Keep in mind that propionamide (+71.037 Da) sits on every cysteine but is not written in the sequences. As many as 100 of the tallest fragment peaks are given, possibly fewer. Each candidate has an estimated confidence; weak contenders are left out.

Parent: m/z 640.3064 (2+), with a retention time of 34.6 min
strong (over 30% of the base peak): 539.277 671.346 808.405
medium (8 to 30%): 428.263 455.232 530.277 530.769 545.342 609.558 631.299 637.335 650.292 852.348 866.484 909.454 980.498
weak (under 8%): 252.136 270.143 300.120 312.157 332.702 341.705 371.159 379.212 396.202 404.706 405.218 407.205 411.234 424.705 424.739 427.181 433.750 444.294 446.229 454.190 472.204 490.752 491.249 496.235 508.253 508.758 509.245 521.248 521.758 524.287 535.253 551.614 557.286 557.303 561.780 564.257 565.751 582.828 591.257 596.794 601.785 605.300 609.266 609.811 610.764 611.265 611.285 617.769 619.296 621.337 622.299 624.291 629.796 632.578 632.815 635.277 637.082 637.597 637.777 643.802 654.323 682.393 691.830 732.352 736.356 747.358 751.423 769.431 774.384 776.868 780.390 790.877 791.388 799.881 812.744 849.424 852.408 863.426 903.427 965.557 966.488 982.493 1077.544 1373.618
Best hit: SDPATHNEPGVR
Conf.: high
Mods: none | Error: +2.3 ppm | Bonds covered: 8 of 11 | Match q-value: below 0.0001 | Protein match: Septin-11 (SEPTIN11, Q9NVA2) | Protein positions: 68-79 | Neutral mass: 1278.598 Da | Cleavage: one end was not made by the enzyme
Fragment annotation:
* 300.12 = b(3)
* 371.16 = b(4)
* 404.71 = y(7)++
* 407.21 = int. PATH
* 411.23 = y(4)-NH3
* 428.26 = y(4)
* 446.23 = y(8)-H2O++
* 454.19 = b(5)-H2O
* 455.23 = y(8)++
* 472.20 = b(5)
* 490.75 = y(9)++
* 491.25 = y(9)++ isotope
* 521.25 = int. PATHN
* 530.28 = y(10)-H2O++
* 530.77 = y(10)-NH3++
* 539.28 = y(10)++
* 557.30 = y(5)
* 591.26 = b(6)-H2O
* 596.79 = y(11)++
* 609.27 = b(6)
* 631.30 = p-H2O++
* 650.29 = int. PATHNE
* 654.32 = y(6)-NH3
* 671.35 = y(6)
* 791.39 = y(7)-NH3
* 808.41 = y(7)
* 852.35 = b(8)
* 909.45 = y(8)
* 980.50 = y(9)
* 1077.54 = y(10)

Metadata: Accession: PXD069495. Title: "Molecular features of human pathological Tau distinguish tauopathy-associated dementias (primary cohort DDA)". The biological source of the sample is Homo sapiens. Sample details: material: cerebral cortex; clinical group: chronic traumatic encephalopathy; extract: sarkosyl-insoluble fraction. The sample was digested using trypsin. Note that the instrument was timsTOF Pro.